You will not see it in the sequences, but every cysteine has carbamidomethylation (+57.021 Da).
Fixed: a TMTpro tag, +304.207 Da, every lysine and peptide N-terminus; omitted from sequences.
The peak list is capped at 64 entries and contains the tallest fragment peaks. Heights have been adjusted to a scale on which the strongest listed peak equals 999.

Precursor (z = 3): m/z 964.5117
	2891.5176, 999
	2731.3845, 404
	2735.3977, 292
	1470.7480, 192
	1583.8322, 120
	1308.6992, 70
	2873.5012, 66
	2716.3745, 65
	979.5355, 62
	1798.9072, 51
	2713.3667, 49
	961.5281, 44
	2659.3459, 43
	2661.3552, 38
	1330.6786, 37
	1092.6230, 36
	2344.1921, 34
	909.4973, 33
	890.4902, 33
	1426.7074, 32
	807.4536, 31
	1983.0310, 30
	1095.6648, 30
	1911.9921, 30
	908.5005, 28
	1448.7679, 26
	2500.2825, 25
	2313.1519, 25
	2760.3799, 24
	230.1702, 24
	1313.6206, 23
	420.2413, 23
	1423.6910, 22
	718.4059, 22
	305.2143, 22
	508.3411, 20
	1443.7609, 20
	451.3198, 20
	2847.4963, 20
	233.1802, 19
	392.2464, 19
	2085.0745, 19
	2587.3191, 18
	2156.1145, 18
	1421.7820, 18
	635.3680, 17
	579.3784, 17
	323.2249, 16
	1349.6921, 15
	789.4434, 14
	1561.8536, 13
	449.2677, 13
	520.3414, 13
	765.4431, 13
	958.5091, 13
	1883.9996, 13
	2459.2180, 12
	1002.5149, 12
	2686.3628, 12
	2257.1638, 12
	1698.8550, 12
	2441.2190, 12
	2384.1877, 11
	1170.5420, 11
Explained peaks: 451.3198 (y(1)); 508.3411 (y(2)); 579.3784 (y(3)); 765.4431 (y(5)); 909.4973 (y(7)); 1448.7679 (y(13)); 1561.8536 (y(14)); 1698.8550 (y(15)); 2085.0745 (y(19)); 2156.1145 (y(20)); 2257.1638 (y(21)); 2344.1921 (y(22)); 2500.2825 (y(24)); 392.2464 (b(1)); 449.2677 (b(2)); 635.3680 (b(4)); 807.4536 (b(6)); 908.5005 (b(7)); 979.5355 (b(8)); 1092.6230 (b(9)); 1330.6786 (b(11)); 1443.7609 (b(12)); 1798.9072 (b(16)); 1911.9921 (b(17)); 1983.0310 (b(18)); 2313.1519 (b(22)); 2384.1877 (b(23)); 2441.2190 (b(24)); 718.4059 (b(5)-H2O); 789.4434 (b(6)-H2O); 890.4902 (b(7)-H2O); 961.5281 (b(8)-H2O); 520.3414 (a(3)); 1883.9996 (a(17)); 958.5091 (parent-H2O+++); 2891.5176 (parent); 305.2143 (whole tag)
Best match: SGVSTATAITDIPSGNLAGSGEAGK and a sodium ion in place of a proton (+21.982 Da), position not fixed by the fragments [highly likely, 90%]
From protein: Coronin-1B (Coro1b, O89046)
Taxon: Rattus norvegicus
Neutral mass: 2890.513 Da

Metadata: The sample material stems from Rattus norvegicus. Recorded for this sample: material: hippocampus; time: aged (70 weeks old at start); tmt mix: ethanol gavage and water gavage rats; fraction: 24. The enzyme used for digestion was trypsin. Acquisition instrument: Q Exactive HF.